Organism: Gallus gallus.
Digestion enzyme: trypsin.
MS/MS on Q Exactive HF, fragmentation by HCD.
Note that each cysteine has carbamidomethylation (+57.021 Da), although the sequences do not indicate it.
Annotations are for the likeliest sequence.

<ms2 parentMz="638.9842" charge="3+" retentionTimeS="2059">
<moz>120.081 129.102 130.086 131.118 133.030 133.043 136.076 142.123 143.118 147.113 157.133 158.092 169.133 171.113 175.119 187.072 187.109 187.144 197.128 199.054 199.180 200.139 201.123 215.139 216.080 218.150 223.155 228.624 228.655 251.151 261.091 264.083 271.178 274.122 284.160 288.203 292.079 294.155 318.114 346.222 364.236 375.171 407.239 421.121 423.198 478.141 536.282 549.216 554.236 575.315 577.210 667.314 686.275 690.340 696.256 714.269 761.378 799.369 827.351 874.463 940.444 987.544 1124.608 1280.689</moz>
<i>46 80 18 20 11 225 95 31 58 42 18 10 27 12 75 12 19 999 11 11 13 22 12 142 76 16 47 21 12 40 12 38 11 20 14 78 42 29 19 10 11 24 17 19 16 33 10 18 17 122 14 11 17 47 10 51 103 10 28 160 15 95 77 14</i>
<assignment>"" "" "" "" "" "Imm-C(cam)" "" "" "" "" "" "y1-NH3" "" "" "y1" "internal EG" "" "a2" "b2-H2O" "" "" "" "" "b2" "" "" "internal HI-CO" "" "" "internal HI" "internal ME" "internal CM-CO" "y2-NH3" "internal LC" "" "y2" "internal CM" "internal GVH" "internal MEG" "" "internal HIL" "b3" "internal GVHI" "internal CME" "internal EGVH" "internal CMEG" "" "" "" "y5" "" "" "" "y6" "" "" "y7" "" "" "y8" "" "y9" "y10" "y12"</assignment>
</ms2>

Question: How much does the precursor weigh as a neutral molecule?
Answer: The value is 1913.931 Da, the product of (m/z − 1.00728) and 3.

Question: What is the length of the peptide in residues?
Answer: 17 residues.

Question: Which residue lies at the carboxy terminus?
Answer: Arginine (R)

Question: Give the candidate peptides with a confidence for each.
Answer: TLCMEGVHILADGTELR - 0.99